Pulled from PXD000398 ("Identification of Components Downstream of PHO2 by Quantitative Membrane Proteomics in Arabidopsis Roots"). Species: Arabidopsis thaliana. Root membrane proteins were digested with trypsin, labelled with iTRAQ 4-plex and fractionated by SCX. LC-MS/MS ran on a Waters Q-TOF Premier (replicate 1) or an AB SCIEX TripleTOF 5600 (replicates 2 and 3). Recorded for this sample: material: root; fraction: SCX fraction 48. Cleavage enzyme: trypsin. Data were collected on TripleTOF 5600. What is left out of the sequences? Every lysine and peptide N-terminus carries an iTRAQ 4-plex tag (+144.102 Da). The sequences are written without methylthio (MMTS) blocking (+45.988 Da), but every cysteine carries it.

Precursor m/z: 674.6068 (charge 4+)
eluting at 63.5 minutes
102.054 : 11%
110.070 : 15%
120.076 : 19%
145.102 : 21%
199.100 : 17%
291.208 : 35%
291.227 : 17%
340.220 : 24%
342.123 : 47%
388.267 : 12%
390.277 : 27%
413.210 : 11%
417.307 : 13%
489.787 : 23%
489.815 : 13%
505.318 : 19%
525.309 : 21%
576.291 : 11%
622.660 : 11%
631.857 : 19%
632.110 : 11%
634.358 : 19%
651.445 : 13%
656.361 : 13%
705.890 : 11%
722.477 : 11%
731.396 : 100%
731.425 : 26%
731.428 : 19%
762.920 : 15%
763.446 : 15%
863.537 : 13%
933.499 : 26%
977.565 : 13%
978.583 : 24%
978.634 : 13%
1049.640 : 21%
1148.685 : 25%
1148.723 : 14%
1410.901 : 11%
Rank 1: KVYALDAVFDNPEDVPEDVK
Estimated confidence: near certain
Also possible: none
Modified residues: only the fixed ones
Elemental formula: C114[13C]9H191N26[15N]3O38
Precursor mass error: -5.1 ppm
Bonds covered: 12 of 19
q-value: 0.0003
Order not shown by the fragments: V2-Y3, A4-D6, F9-D10, P12-V15
Ions assigned:
* 731.396 = y(5)
* 291.208 = y(1)
* 390.277 = y(2)
* 1148.685 = b(8)
* 978.583 = b(6)
* 340.220 = b(3)²⁺
* 489.787 = b(6)²⁺
* 1049.640 = b(7)
* 525.309 = b(7)²⁺
* 634.358 = y(4)
* 505.318 = y(3)
* 762.920 = b(11)²⁺
* 417.307 = b(1)
* 651.445 = a(3)
* 102.054 = Imm-E
* 705.890 = b(10)²⁺